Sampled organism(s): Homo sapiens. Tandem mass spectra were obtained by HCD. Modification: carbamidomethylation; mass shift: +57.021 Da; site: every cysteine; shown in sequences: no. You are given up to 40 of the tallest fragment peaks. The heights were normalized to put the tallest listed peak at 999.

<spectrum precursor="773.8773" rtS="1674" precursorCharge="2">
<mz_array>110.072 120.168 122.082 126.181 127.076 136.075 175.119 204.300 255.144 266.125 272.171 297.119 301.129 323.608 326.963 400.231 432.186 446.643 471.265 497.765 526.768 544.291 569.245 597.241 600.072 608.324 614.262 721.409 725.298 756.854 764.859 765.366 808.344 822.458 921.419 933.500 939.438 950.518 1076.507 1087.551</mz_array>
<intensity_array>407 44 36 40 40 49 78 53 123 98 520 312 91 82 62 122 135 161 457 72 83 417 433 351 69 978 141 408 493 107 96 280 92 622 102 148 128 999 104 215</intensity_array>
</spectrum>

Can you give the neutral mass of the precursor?
From (m/z − 1.00728) × 2 we get 1545.740 Da.

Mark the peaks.
175.119: y1 +R, 272.171: y2 +P, 400.231: y3 +Q, 471.265: y4 +A, 608.324: y5 +H, 721.409: y6 +L, 822.458: y7 +T, 950.518: y8 +Q, 544.291: y9++ +H, 297.119: b3 +[Gln->pyro-Glu]-QAN, 597.241: b5 +YH, 725.298: b6 +Q, 939.438: b8 +TL, 255.144: y2-NH3, 933.500: y8-NH3, 808.344: b7-H2O, 921.419: b8-H2O, 569.245: a5, 765.366: parent-NH3++, 266.125: int HQ, 301.129: int YH, 110.072: imm H, 136.075: imm Y

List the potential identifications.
{"[Gln->pyro-Glu]-QANYHQTLHAQPR": 0.99}

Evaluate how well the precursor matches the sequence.
The calculated m/z is 773.8791, so the error is -2.3 ppm.

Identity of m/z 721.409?
m/z 721.409, ion y6, the last 6 residues (LHAQPR), charge 1+.

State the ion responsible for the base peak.
Ion y8 is the peak at m/z 950.518: the last 8 residues (QTLHAQPR), charge 1+.